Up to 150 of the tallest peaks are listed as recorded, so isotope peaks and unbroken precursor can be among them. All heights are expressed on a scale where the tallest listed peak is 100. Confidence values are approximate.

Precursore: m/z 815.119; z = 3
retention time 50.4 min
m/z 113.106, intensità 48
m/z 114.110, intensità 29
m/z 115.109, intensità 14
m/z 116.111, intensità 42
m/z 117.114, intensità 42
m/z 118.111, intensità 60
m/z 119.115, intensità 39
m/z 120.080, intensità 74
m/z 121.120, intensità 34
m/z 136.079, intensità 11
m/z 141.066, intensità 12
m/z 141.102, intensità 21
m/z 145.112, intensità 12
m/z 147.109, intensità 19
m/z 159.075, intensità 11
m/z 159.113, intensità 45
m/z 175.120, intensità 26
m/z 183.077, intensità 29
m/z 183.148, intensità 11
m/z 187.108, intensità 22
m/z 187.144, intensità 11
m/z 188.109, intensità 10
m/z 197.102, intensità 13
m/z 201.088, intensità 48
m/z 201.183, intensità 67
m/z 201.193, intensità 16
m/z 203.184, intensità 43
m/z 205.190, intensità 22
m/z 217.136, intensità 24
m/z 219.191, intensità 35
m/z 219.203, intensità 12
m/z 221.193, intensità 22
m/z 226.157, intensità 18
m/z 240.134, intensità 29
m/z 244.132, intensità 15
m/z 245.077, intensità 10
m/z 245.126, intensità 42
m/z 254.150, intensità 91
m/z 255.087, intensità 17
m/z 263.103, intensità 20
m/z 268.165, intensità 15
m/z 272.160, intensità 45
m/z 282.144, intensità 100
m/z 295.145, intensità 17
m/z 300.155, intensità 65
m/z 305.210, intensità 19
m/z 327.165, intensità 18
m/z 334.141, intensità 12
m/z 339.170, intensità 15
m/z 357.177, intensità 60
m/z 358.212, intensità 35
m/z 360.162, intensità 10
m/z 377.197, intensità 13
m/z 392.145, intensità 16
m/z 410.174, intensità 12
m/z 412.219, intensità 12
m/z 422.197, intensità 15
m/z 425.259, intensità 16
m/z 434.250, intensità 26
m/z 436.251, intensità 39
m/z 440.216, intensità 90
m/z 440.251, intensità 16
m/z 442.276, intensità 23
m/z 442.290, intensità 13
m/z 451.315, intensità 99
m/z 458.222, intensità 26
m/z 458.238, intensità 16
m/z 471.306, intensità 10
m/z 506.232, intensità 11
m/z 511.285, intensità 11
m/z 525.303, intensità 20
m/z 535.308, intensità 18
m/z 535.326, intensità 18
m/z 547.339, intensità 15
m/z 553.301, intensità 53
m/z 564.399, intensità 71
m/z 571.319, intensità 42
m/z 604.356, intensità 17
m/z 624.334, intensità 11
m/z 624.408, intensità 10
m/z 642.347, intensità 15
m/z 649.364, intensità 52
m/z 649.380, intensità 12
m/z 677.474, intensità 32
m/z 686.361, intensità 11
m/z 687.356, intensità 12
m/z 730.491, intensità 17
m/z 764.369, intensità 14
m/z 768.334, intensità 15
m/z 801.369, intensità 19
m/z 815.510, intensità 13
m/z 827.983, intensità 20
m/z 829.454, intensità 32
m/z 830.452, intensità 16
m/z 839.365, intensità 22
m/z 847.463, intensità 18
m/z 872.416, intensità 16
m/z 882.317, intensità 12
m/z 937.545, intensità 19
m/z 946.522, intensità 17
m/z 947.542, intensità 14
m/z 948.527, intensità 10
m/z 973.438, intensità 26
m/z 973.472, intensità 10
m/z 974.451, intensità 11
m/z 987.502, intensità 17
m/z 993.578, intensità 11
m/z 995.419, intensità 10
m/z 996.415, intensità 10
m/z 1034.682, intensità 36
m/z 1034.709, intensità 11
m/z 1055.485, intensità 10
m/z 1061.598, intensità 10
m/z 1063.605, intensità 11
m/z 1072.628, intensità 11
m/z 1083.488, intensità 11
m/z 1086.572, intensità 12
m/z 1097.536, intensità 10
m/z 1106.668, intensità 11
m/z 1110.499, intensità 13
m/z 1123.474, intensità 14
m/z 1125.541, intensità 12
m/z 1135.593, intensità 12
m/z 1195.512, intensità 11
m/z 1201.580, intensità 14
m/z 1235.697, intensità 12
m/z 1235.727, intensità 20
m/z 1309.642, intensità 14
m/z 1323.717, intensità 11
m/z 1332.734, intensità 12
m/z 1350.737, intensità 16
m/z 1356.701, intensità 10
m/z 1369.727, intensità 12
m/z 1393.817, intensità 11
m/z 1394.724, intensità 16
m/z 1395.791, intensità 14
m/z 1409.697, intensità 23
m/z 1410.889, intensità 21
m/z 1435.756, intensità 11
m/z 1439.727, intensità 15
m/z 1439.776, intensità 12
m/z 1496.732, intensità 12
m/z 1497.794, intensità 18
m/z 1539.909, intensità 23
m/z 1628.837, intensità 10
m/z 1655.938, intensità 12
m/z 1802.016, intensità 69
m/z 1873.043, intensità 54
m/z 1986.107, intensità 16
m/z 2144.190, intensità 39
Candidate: [Acetyl]-ASVGTLAFDEYGRPFLIIK[iTRAQ8plex] - 99%
Molecular formula: C108[13C]7H179N26[15N]O31
Monoisotopic mass: 2442.3466 Da
Explained intensity: 48%
Bonds covered: 14 of 18
From protein: T-complex protein 1 subunit epsilon (Cct5, P80316)
Protein positions: 2-20
Precursor neutral mass: 2442.335 Da
Peak assignments: tag reporter 113.106, tag reporter 114.110, tag reporter 115.109, tag reporter 116.111, tag reporter 117.114, tag reporter 118.111, tag reporter 119.115, tag reporter 121.120, internal-GT-18 141.066, internal-GT 159.075, internal-SV-28 159.113, b2-18 183.077, internal-SV 187.108, b2 201.088, internal-DE 245.077, internal-PF 245.126, internal-FD 263.103, a3 272.160, b3-18 282.144, b3 300.155, cleaved tag 305.210, internal-AFD 334.141, b4-18 339.170, b4 357.177, internal-PFL 358.212, internal-FDE 392.145, b5-18 440.216, y1 451.315, b5 458.222, internal-EYGR 506.232, b6-18 553.301, y2 564.399, b6 571.319, b7-18 624.334, y8^2 624.408, b7 642.347, y3 677.474, y11^2 827.983, y14^2 993.578, y6 1034.682, y16-18^2 1063.605, b13 1409.697, y9 1410.889, y10 1539.909, y12 1802.016, y13 1873.043, y14 1986.107, y16 2144.190

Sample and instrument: The material is from Mus musculus. Recorded for this sample: material: cultured fibroblast cells; time: 24 h treatment; medium: DMEM with 10% fetal bovine serum; mixed in run: normal NIH-3T3 and Ras-transformed NIH-3T3 cells treated with vehicle (DMSO), geldanamycin, PU-H71 or pochoxime A. Proteins were digested with trypsin. What were the spectra measured on? TripleTOF 5600.